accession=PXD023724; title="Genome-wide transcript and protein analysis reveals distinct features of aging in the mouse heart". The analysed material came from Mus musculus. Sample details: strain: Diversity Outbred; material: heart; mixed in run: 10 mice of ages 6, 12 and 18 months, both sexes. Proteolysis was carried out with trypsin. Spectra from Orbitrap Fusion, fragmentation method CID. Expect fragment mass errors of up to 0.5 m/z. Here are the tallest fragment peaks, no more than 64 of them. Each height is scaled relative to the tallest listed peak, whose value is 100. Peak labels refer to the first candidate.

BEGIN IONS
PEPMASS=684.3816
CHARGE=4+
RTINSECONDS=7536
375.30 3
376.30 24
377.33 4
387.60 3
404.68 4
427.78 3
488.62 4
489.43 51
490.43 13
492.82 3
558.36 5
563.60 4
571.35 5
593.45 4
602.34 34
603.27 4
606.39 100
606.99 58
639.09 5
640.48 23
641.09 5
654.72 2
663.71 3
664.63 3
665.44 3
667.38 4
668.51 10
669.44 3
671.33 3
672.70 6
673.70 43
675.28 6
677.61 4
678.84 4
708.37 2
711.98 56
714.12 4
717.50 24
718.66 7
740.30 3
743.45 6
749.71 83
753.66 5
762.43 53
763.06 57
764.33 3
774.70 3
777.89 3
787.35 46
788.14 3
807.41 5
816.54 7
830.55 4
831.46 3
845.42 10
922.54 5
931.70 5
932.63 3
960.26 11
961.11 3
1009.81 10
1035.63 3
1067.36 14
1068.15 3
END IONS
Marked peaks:
376.30,y1 +K[+229.1629]
489.43,y2 +L
717.50,y4 +DI
816.54,y5 +V
931.70,y6 +D
665.44,y9^2 +PWN[+0.9840]
762.43,y11^2 +PP
668.51,b4
606.39,b6^2 +WK[+229.1629]
845.42,b10^2
960.26,b12^2 +N[+0.9840]D
1009.81,b13^2 +V
673.70,b13^3
1067.36,b14^2 +D
711.98,b14^3
749.71,b15^3 +I
787.35,b16^3 +L
602.34,y3 or b11^3
640.48,b12^3 or a4
377.33,y1 13C
490.43,y2 13C
669.44,b4 13C
718.66,y4 13C
932.63,y6 13C
Peptide: [+229.1629]-ETAHWK[+229.1629]PPPWN[+0.9840]DVDILK[+229.1629]
P(correct): 0.85
Molecular formula: C120[13C]12H199N26[15N]3O33 | Theoretical neutral mass: 2733.5099 Da | Matched intensity: 71% | Cleavages seen: 10 of 16 | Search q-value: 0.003 | Stretches of unproven order: E1-H4, W5-K6, P9-W10